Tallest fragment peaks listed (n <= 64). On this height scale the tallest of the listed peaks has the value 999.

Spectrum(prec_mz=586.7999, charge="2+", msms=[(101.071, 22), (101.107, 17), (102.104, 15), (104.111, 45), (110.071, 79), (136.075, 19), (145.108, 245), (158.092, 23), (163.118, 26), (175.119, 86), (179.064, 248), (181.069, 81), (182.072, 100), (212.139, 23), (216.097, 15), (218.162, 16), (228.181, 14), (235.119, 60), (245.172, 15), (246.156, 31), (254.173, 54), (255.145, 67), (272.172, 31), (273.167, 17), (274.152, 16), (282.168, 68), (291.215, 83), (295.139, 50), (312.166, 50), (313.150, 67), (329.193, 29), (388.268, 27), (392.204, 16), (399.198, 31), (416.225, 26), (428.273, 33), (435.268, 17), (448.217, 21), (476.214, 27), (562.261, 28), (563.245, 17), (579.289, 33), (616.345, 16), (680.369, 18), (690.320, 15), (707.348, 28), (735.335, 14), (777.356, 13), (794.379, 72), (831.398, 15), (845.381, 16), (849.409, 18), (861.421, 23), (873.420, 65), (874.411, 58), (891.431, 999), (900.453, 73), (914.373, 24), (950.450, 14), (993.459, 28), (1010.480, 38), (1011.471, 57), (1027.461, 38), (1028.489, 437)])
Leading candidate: [iTRAQ4plex]-HPSQYSGPR
Confidence: confident, 99%
Elemental formula: C48[13C]3H77N16[15N]O15 | Precursor mass error: -0.3 ppm | Share of listed intensity explained: 57% | Source protein: Acrosin (Acr, P23578) | Protein's organism: Mus musculus | Residues whose order the peaks leave open: none
Ion assignments:
y(8) 891.43
tag ion 145.11
y(1) 175.12
imm H 110.07
y(7) 794.38
b(1) 282.17
y(2)-NH3 255.15
int(PSQ) 313.15
y(8)-H2O 873.42
y(8)-NH3 874.41
a(1) 254.17
y(3)-NH3 312.17
int(PSQ-H2O) 295.14
y(5) 579.29
y(4)-NH3 399.20
y(2) 272.17
y(3) 329.19
y(6) 707.35
y(5)-NH3 562.26
int(PSQY) 476.21
y(4) 416.23
y(1)-NH3 158.09
imm Q 101.07
imm Y 136.08
int(PSQYS) 563.25
y(6)-NH3 690.32
int(SQ) 216.10
y(7)-NH3 777.36

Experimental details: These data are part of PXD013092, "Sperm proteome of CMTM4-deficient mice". Sample: Mus musculus. Sample conditions: material: sperm; itraq mix: Cmtm4 knockout and wild type. Protease used: trypsin. For these measurements the instrument was Q Exactive.